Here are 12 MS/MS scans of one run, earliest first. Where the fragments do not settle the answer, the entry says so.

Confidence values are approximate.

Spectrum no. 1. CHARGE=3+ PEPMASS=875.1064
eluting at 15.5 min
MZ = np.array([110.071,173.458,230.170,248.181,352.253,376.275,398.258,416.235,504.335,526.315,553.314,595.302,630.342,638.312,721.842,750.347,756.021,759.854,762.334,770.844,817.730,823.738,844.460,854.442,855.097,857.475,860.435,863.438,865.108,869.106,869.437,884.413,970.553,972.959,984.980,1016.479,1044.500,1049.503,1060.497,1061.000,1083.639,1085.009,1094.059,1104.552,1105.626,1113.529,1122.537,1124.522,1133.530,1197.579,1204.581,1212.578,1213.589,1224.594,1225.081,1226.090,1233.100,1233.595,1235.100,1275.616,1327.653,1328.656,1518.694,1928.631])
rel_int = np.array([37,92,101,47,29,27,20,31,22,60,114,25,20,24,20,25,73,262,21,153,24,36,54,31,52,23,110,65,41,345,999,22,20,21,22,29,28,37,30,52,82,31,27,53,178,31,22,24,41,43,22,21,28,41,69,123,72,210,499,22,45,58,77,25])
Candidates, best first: none found
Measured neutral mass: 2622.297 Da

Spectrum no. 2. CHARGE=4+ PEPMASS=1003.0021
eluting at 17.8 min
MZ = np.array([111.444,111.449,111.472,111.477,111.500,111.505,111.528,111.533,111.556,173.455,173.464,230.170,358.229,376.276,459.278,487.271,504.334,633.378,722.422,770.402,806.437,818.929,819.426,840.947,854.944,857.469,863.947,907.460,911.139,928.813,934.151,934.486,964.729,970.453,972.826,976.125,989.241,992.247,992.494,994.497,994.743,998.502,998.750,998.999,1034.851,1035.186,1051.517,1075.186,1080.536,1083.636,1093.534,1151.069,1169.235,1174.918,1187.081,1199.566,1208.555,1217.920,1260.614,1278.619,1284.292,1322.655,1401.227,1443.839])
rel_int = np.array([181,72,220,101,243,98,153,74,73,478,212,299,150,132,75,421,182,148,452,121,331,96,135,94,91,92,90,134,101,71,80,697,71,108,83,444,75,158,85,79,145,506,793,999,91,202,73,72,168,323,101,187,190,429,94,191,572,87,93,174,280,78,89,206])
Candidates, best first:
* (tmt)-QEPWHGENAK(tmt)GESGQSTN(deam)REQDLLSHEQK(tmt) as its M+1 isotope (70%)
* (tmt)-QEPWHGEN(deam)AK(tmt)GESGQSTNREQDLLSHEQK(tmt) as its M+1 isotope (15%)
Measured neutral mass: 4007.979 Da (M+1 peak)
Explained peaks (top candidate): 999.00 [prec-NH3(4+) iso2]; 998.75 [prec-NH3(4+) iso1]; 934.49 [y21(3+)]; 998.50 [prec-NH3(4+)]; 487.27 [b2]; 806.44 [y11(2+)]; 1083.64 [y7]; 230.17 [intact tag]; 504.33 [y2]; 1278.62 [b9]; 358.23 [b1]; 633.38 [y3]; 907.46 [b5]; 376.28 [y1]; 770.40 [b4]; 1093.53 [b7]; 1187.08 [y19(2+)]; 857.47 [y5]; 854.94 [y12-H2O(2+)]; 863.95 [y12(2+)]; 1401.23 [y21(2+)]; 459.28 [a2]

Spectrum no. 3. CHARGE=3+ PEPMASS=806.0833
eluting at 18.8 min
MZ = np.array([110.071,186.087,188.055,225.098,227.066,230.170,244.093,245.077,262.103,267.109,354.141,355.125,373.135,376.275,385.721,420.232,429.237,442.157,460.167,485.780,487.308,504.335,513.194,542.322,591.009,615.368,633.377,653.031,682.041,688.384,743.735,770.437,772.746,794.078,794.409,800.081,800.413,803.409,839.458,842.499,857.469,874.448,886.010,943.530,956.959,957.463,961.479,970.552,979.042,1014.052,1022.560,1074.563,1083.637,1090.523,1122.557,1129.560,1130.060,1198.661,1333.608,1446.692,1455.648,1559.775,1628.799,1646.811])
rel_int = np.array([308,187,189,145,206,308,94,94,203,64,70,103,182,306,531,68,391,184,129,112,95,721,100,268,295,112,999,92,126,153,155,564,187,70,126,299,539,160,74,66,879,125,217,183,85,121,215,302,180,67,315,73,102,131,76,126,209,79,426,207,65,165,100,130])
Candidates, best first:
* (tmt)-SGQSADSK(succ)QDLLSHEQK(tmt) (85%)
Calculated monoisotopic mass: 2415.2283 Da; Intensity explained: 66%; Measured neutral mass: 2415.228 Da
Explained peaks: 633.38 [y3]; 857.47 [y5]; 504.34 [y2]; 770.44 [y4]; 800.41 [prec-NH3(3+)]; 385.72 [y4(2+)]; 1333.61 [b10]; 429.24 [y5(2+)]; 110.07 [imm(H)]; 230.17 [intact tag]; 376.28 [y1]; 970.55 [y6]; 800.08 [prec-H2O(3+)]; 542.32 [y7(2+)]; 1446.69 [b11]; 186.09 [int(GQ)]; 1559.78 [b12]; 225.10 [int(SH)]; 1090.52 [b8]; 1646.81 [b13]; 957.46 [b15(2+) iso1]; 485.78 [y6(2+)]; 615.37 [y3-H2O]; 1083.64 [y7]; 1628.80 [b13-H2O]; 487.31 [y2-NH3]; 244.09 [int(QD)]; 956.96 [b15(2+)]; 1198.66 [y8]; 839.46 [y5-H2O]; 354.14 [int(SHE)]; 420.23 [y5-H2O(2+)]; 267.11 [int(HE)]

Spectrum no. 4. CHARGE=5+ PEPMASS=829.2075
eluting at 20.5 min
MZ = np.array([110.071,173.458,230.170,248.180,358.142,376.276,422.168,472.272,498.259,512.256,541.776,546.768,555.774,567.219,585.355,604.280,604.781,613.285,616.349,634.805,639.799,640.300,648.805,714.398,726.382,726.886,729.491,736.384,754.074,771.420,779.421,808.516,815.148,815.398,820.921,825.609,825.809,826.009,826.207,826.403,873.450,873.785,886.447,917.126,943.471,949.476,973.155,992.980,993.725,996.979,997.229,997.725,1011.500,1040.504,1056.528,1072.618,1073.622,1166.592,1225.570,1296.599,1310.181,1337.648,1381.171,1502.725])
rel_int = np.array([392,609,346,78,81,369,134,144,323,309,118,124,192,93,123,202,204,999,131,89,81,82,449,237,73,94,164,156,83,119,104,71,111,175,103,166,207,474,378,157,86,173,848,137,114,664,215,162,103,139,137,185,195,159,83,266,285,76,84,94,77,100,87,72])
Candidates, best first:
* (tmt)-QNLEGDHSDAPMETETSFK(tmt)N(deam)ENK(tmt)DNMDK(tmt) (65%)
* (tmt)-QNLEGDHSDAPMETETSFK(tmt)NEN(deam)K(tmt)DNMDK(tmt) (15%)
* (tmt)-QNLEGDHSDAPMETETSFK(tmt)NENK(tmt)DNMDK(tmt) as its M+1 isotope (10%)
Measured neutral mass: 4141.001 Da
Explained peaks (top candidate): 613.29 [b9(2+)]; 886.45 [b6]; 949.48 [y18(3+)]; 826.01 [prec-NH3(5+) iso1]; 648.81 [b10(2+)]; 110.07 [imm(H)]; 826.21 [prec-NH3(5+) iso2]; 376.28 [y1]; 230.17 [intact tag]; 512.26 [b7(2+)]; 714.40 [b4]; 973.16 [y19(3+)]; 825.81 [prec-NH3(5+)]; 604.78 [b9-H2O(2+) iso1]; 604.28 [b9-H2O(2+)]; 1011.50 [y20(3+)]; 555.77 [b8(2+)]; 873.79 [y16(3+) iso1]; 825.61 [prec-H2O(5+)]; 1040.50 [y21(3+)]; 826.40 [prec-NH3(5+) iso3]; 736.38 [y4]; 472.27 [b2]; 917.13 [y17(3+)]; 546.77 [b8-H2O(2+)]; 585.36 [b3]; 771.42 [b5]; 1296.60 [b10]; 726.89 [y8(2+) iso1]; 873.45 [y16(3+)]; 1225.57 [b9]; 640.30 [b10-H2O(2+) iso1]; 639.80 [b10-H2O(2+)]; 358.14 [int(PME)]; 726.38 [y8(2+)]

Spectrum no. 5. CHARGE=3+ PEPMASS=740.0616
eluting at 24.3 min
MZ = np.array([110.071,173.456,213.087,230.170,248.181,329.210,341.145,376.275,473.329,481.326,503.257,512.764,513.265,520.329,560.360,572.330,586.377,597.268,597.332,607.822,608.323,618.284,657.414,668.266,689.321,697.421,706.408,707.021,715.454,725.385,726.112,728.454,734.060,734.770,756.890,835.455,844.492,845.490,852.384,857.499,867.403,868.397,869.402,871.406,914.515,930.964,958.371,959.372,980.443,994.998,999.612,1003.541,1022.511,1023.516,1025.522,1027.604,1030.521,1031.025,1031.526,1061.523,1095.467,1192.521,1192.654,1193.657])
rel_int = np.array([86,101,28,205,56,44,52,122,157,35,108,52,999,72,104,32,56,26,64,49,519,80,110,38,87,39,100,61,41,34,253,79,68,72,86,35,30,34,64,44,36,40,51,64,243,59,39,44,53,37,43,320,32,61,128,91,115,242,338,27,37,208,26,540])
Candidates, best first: no peptide assigned
Measured neutral mass: 2217.163 Da

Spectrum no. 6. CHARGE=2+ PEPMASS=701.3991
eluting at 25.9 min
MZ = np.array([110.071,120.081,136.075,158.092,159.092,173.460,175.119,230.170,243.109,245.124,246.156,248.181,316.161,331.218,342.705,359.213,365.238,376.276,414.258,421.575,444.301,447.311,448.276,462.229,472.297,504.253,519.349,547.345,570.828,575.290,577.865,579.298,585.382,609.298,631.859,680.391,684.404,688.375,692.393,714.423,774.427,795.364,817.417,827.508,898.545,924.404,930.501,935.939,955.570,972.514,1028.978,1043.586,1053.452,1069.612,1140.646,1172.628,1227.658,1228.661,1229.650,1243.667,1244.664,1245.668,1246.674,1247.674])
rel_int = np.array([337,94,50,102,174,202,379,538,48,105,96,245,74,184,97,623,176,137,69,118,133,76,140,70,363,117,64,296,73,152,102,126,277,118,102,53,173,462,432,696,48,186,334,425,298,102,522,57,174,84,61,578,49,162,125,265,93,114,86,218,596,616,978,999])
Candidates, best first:
* (tmt)-EILELAGNASR (99%)
Calculated monoisotopic mass: 1400.7826 Da; Intensity explained: 49%; Measured neutral mass: 1400.784 Da
Explained peaks: 714.42 [b4]; 359.21 [b1]; 1043.59 [y10]; 230.17 [intact tag]; 930.50 [y9]; 688.38 [y7]; 692.39 [prec-H2O(2+)]; 827.51 [b5]; 175.12 [y1]; 472.30 [b2]; 817.42 [y8]; 898.55 [b6]; 585.38 [b3]; 331.22 [a1]; 955.57 [b7]; 1069.61 [b8]; 575.29 [y6]; 444.30 [a2]; 1140.65 [b9]; 504.25 [y5]; 245.12 [y2-NH3]; 158.09 [y1-NH3]; 316.16 [y3-NH3]; 243.11 [int(AGN)]

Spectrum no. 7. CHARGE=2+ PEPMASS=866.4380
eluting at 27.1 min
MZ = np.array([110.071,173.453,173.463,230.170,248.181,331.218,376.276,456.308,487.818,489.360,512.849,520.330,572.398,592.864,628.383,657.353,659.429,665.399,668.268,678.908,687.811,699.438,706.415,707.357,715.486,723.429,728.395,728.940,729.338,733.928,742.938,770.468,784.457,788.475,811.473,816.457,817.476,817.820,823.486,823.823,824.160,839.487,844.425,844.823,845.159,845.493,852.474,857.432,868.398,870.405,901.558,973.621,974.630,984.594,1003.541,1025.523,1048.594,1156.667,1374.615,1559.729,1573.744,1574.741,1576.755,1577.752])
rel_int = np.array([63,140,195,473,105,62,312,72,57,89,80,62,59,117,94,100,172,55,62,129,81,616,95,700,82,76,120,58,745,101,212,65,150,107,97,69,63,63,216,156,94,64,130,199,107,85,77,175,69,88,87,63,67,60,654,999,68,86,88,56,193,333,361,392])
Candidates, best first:
* (tmt)-TNFDPAEWGSK(tmt) and a sodium ion in place of a proton (+21.982 Da), position not fixed by the fragments (90%)
Measured neutral mass: 1730.861 Da
Explained peaks: 1025.52 [y7]; 707.36 [b4]; 230.17 [intact tag]; 376.28 [y1]; 857.43 [y5]; 706.42 [y4]; 331.22 [b1]; 520.33 [y3]

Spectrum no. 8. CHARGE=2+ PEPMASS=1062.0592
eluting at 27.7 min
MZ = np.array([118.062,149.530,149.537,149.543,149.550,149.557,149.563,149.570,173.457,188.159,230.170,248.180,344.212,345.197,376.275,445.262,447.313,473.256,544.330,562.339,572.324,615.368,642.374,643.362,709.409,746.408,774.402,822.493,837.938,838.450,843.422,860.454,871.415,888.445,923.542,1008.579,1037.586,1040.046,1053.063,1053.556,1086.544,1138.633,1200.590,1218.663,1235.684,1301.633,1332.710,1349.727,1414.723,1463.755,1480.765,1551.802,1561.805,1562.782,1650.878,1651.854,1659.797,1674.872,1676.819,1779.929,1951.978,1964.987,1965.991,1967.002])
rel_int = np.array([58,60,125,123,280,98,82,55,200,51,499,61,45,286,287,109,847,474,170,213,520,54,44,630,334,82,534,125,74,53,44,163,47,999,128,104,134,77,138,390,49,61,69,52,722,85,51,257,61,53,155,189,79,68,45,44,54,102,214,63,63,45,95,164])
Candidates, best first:
* (tmt)-N(deam)QVAMNPTNTIFDAK(tmt) (85%)
* (tmt)-NQ(deam)VAMNPTNTIFDAK(tmt) (15%)
The peaks do not settle the modification site.
Calculated monoisotopic mass: 2122.1134 Da; Intensity explained: 79%; Measured neutral mass: 2122.104 Da
Explained peaks (top candidate): 888.45 [b6]; 447.31 [y2]; 1235.68 [y9]; 643.36 [b4]; 774.40 [b5]; 572.32 [b3]; 230.17 [intact tag]; 473.26 [b2]; 1053.56 [prec-NH3(2+)]; 709.41 [y4]; 376.28 [y1]; 345.20 [b1]; 1349.73 [y10]; 1676.82 [b13]; 562.34 [y3]; 1551.80 [y12]; 544.33 [a3]; 860.45 [a6]; 1480.77 [y11]; 1053.06 [prec-H2O(2+)]; 1037.59 [y7]; 923.54 [y6]; 822.49 [y5]; 445.26 [a2]; 1301.63 [b10]; 746.41 [a5]; 1200.59 [b9]; 1414.72 [b11]; 1138.63 [y8]; 615.37 [a4]; 1659.80 [b13-NH3]; 1218.66 [y9-NH3]; 1332.71 [y10-NH3]; 1086.54 [b8]; 871.42 [b6-NH3]; 1650.88 [y13]

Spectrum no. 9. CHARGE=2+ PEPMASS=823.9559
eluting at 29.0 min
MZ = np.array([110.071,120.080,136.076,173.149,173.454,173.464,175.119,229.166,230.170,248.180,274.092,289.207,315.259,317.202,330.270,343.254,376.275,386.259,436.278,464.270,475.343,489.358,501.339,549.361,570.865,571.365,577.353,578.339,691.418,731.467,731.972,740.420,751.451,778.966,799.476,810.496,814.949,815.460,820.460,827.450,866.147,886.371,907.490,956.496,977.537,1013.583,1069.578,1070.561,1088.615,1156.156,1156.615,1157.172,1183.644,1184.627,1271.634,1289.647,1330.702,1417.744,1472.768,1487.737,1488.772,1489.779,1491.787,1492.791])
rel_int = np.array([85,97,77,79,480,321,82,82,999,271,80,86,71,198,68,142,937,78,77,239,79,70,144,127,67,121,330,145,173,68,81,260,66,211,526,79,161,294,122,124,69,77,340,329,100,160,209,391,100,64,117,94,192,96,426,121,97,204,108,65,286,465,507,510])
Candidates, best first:
* (tmt)-SFLYSELSN(deam)K(tmt) (99%)
Calculated monoisotopic mass: 1645.8969 Da; Intensity explained: 48%; Measured neutral mass: 1645.897 Da
Explained peaks: 230.17 [intact tag]; 376.28 [y1]; 1271.63 [b9]; 1070.56 [y7]; 907.49 [y6]; 577.35 [b3]; 956.50 [b6]; 740.42 [b4]; 464.27 [b2]; 1069.58 [b7]; 317.20 [b1]; 1183.64 [y8]; 691.42 [y4]; 814.95 [prec-H2O(2+)]; 578.34 [y3]; 549.36 [a3]; 827.45 [b5]; 820.46 [y5]; 1156.62 [b8]; 1330.70 [y9]; 120.08 [imm(F)]; 289.21 [a1]; 436.28 [a2]; 136.08 [imm(Y)]

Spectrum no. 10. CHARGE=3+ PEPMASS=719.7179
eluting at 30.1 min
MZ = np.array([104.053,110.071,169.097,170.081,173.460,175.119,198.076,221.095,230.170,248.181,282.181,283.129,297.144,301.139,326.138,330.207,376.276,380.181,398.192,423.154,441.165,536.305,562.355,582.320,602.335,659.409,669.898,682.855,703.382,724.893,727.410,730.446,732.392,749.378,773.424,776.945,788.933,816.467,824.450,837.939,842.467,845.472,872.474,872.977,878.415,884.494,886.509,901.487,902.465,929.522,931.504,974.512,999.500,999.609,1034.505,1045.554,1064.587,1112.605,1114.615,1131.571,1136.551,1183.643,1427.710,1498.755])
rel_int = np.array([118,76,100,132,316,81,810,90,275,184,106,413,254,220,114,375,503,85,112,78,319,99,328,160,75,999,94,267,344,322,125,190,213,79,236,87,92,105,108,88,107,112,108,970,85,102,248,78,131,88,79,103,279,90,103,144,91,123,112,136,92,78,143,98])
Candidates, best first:
* (tmt)-PVTEK(succ)DLAEDAPWK(tmt) (90%)
Calculated monoisotopic mass: 2156.1407 Da; Intensity explained: 29%; Measured neutral mass: 2156.132 Da
Explained peaks: 659.41 [y3]; 376.28 [y1]; 330.21 [y3(2+)]; 562.36 [y2]; 230.17 [intact tag]; 730.45 [y4]; 1045.55 [y7]; 1427.71 [b10]; 1112.61 [b7]; 845.47 [y5]; 974.51 [y6]; 884.49 [b5]; 1498.76 [b11]; 1183.64 [b8]

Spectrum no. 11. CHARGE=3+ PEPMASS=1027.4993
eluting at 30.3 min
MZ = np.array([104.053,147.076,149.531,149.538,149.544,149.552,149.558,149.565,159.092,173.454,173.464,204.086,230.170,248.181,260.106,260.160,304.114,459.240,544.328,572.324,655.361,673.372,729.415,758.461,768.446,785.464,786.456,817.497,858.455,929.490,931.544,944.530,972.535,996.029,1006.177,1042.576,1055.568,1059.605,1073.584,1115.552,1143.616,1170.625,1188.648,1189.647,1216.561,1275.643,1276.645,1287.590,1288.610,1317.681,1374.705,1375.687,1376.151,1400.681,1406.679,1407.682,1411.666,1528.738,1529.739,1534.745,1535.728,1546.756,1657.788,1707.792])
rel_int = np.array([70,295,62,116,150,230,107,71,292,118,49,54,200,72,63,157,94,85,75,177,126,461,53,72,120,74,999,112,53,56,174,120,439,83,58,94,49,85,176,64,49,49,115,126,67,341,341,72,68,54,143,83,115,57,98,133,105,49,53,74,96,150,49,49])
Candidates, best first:
* (tmt)-DNLTLWTSDMQGDGEEQNK(tmt)EALQ (99%)
Calculated monoisotopic mass: 3079.4810 Da; Intensity explained: 73%; Measured neutral mass: 3079.476 Da
Explained peaks: 786.46 [b5]; 673.37 [b4]; 972.54 [b6]; 1275.64 [b9]; 1276.65 [b9 iso1]; 147.08 [y1]; 159.09 [imm(W)]; 230.17 [intact tag]; 572.32 [b3]; 1073.58 [b7]; 931.54 [y6]; 260.16 [y2]; 1546.76 [y12]; 1374.71 [y10]; 1407.68 [b10 iso1]; 1189.65 [y8 iso1]; 655.36 [b4-H2O]; 768.45 [b5-H2O]; 1188.65 [y8]; 817.50 [y5]; 1406.68 [b10]; 1042.58 [y7-NH3]; 304.11 [int(TSD)]; 459.24 [b2]; 1059.61 [y7]; 544.33 [a3]; 1534.75 [b11]; 758.46 [a5]; 104.05 [imm(M)]; 260.11 [int(MQ)]; 1317.68 [y9]; 729.42 [int(EQNK(tmt))]; 1529.74 [y12-NH3]; 1528.74 [y12-H2O]; 1657.79 [y13-NH3]; 1055.57 [b7-H2O]; 1170.63 [y8-H2O]

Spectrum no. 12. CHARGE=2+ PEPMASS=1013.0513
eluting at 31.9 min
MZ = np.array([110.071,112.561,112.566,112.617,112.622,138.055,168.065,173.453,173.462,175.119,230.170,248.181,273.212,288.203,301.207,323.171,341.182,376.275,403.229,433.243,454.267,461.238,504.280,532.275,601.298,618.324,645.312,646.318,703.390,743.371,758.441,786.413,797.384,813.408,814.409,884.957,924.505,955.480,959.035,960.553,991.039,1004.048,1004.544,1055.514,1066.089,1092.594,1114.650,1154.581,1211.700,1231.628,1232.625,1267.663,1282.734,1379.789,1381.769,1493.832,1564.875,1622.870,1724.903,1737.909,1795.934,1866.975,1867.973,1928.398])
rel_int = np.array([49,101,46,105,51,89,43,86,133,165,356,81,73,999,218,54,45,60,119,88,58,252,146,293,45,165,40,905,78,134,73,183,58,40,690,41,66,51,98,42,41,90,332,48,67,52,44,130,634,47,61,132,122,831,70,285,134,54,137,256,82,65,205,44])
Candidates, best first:
* (tmt)-AC(cam)ANPAPGSVILLEN(deam)LR (99%)
Calculated monoisotopic mass: 2024.0928 Da; Intensity explained: 80%; Measured neutral mass: 2024.088 Da
Explained peaks: 288.20 [y2]; 646.32 [b4]; 1379.79 [y13]; 814.41 [b6]; 1211.70 [y11]; 230.17 [intact tag]; 1004.54 [prec-NH3(2+)]; 532.28 [b3]; 1493.83 [b13]; 1737.91 [b15]; 461.24 [b2]; 301.21 [b1]; 786.41 [a6]; 175.12 [y1]; 618.32 [a4]; 504.28 [a3]; 1724.90 [y16]; 743.37 [b5]; 1564.88 [y15]; 1267.66 [b11]; 1154.58 [b10]; 1282.73 [y12]; 403.23 [y3]; 1004.05 [prec-H2O(2+)]; 433.24 [a2]; 273.21 [a1]; 758.44 [y6]; 454.27 [int(PGSVI)]; 797.38 [b6-NH3]; 1622.87 [b14]; 323.17 [int(PAPG)]; 1055.51 [b9]; 341.18 [int(PGSV)]; 1114.65 [y10]

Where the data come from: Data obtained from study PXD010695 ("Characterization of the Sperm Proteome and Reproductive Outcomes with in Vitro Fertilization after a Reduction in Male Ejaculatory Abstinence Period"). The sample derives from Homo sapiens. Sample conditions: material: sperm from semen; clinical group: normal. Proteins were cut into peptides with trypsin. These are HCD spectra acquired on Orbitrap Fusion.